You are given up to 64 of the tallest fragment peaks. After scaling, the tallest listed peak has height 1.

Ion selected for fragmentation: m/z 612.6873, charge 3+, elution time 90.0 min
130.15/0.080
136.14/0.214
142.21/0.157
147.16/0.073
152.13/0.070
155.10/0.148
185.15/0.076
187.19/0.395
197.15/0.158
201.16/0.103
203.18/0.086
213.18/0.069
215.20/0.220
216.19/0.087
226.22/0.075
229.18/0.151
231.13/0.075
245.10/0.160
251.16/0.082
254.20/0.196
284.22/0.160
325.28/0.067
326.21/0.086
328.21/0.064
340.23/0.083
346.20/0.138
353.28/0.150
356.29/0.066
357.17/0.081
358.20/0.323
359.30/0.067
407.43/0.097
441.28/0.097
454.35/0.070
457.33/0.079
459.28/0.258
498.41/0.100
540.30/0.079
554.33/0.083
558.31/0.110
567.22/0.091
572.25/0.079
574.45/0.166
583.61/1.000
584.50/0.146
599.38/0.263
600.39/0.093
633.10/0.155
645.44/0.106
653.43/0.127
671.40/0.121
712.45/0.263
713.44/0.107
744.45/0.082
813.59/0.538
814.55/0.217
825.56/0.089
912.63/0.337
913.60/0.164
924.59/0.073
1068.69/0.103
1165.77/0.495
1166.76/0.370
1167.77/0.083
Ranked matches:
#1 LTEDLVPGVVTLTTLHK	0.99
Theoretical neutral mass: 1835.0404 Da
Bonds covered: 13 of 16
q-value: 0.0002
Order not shown by the fragments: L1-T2, E3-D4, T14-L15
Fragment matches: 130.15 (y1-17); 147.16 (y1); 187.19 (a2); 197.15 (b2-18); 215.20 (b2); 284.22 (y2); 326.21 (b3-18); 357.17 (y10^3 or y6^2); 407.43 (y7^2); 441.28 (b4-18); 459.28 (b4); 498.41 (y4); 572.25 (b5); 583.61 (y11^2); 599.38 (y5); 600.39 (y5 M+1); 633.10 (y12^2); 653.43 (b6-18); 671.40 (b6); 712.45 (y6); 713.44 (y6 M+1); 813.59 (y7); 814.55 (y7 M+1); 825.56 (b8); 912.63 (y8); 913.60 (y8 M+1); 924.59 (b9); 1068.69 (y10); 1165.77 (y11); 1166.76 (y11 M+1)

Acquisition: Proteolysis: trypsin. Which instrument and fragmentation? Orbitrap Fusion and HCD. Low-resolution MS/MS; allow 0.5 m/z on fragment masses.